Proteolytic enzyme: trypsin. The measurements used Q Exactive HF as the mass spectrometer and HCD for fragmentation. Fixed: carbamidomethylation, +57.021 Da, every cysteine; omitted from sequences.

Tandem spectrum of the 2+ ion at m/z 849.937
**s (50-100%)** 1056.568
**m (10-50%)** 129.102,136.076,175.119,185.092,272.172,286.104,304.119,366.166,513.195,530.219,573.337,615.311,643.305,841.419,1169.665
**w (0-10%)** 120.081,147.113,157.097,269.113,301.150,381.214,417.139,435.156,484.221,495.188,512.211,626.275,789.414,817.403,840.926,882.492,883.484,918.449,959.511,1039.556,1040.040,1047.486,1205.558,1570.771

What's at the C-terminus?
R, arginine.

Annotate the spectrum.
y1 at 175.119 | y2 at 272.172 | b3 at 301.150 | b5-H2O at 512.211 | b5-NH3 at 513.195 | b5 at 530.219 | y5 at 573.337 | a6 at 615.311 | b6-NH3 at 626.275 | b6 at 643.305 | y7 at 789.414 | parent-H2O^2 at 840.926 | parent-NH3^2 at 841.419 | y9 at 959.511 | y10 at 1056.568 | y11 at 1169.665 | y15 at 1570.771

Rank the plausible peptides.
KGDNDIPGLTDTTVPR
ID confidence: 0.99
Could also be: -

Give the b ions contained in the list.
b3, b5 and b6.

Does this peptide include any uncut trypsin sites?
1; cleavage was missed after K1.